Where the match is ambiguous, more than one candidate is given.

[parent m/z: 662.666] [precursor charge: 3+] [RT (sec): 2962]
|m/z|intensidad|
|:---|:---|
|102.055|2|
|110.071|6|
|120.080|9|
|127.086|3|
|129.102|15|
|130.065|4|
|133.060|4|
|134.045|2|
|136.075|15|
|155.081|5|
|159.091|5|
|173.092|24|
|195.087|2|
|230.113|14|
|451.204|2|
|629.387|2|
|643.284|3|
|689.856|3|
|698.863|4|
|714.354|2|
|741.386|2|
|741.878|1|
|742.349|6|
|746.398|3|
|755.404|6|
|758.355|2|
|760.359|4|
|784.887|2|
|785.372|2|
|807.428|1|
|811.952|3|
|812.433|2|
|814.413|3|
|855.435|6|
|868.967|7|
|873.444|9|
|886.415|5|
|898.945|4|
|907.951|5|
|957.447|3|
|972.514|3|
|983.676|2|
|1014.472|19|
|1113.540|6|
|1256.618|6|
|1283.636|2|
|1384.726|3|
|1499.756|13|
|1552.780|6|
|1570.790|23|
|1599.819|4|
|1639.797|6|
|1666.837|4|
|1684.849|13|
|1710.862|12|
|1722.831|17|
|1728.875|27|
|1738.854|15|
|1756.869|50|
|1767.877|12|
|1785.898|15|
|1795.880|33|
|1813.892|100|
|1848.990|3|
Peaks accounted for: [(102.055, "a(1)"), (136.075, "Imm-Y"), (155.081, "y(2)-H2O"), (159.091, "Imm-W"), (173.092, "y(2)"), (230.113, "y(3)"), (643.284, "b(5)-H2O"), (742.349, "b(6)-H2O"), (758.355, "y(7)"), (760.359, "b(6)"), (814.413, "y(15)-NH3 2+"), (855.435, "b(7)-H2O"), (873.444, "b(7)"), (886.415, "y(8)"), (957.447, "y(9)"), (972.514, "b(8)"), (1014.472, "y(10)"), (1113.540, "y(11)"), (1384.726, "b(12)"), (1499.756, "b(13)"), (1552.780, "b(14)-H2O"), (1570.790, "b(14)"), (1728.875, "a(15)"), (1738.854, "b(15)-H2O"), (1756.869, "b(15)"), (1785.898, "a(16)"), (1795.880, "b(16)-H2O"), (1813.892, "b(16)")]
Proposed peptide: EPDRYVIVGAQRDAWGPG [secure]
Mods: none
Formula: C88H132N26O27
Calculated mass: 1984.9755 Da
Intensity explained: 71%
Bond coverage: 11 of 17

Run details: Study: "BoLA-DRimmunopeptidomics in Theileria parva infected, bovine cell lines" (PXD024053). The sample material stems from Bos taurus. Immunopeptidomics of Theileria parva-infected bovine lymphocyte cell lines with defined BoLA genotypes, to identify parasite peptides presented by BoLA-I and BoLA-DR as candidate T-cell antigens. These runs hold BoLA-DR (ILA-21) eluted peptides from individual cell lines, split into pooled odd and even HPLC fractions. The experiment did not involve protease digestion of the sample.